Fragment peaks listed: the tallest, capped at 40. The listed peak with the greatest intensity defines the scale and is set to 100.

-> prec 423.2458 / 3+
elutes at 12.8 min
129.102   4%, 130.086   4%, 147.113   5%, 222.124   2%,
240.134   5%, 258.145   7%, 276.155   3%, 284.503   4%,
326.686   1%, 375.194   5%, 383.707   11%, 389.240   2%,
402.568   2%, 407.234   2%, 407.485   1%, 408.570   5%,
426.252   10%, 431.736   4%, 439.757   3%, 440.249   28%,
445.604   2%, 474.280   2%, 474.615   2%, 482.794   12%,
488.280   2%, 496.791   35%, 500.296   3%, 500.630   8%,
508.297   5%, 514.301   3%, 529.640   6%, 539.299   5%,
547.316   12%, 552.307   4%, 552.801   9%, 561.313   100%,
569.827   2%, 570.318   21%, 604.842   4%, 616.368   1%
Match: RRTTHNIIEK - 0.99
Monoisotopic mass: 1266.7157 Da
Error: -0.1 ppm
Cleavages seen: 5 of 9
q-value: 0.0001
Fragment annotation:
y(1)-H2O 129.102
y(1)-NH3 130.086
y(1) 147.113
y(2)-H2O 258.145
y(2) 276.155
b(5)^2 326.686
b(6)-NH3^2 375.194
b(6)^2 383.707
y(3) 389.240
b(7)-NH3^2 431.736
b(7)^2 440.249
b(8)-NH3^2 488.280
b(8)^2 496.791
b(9)-H2O^2 552.307
b(9)-NH3^2 552.801
b(9)^2 561.313
y(5) 616.368

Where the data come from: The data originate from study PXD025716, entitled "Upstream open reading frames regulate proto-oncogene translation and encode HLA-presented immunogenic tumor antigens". Species of origin: Homo sapiens. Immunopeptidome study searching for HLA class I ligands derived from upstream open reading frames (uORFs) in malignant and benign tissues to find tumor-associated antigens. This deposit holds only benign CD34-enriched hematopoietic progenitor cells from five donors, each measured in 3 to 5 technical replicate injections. Experimental condition: material: CD34-enriched hematopoietic progenitor cells from mobilized blood; clinical group: benign (no hematological malignancy); extract: HLA class I peptides (W6/32 immunoaffinity); method: nano-LC-MS/MS, Orbitrap Fusion Lumos, CID, positive. The samples were not digested with a protease. Fragmented using CID.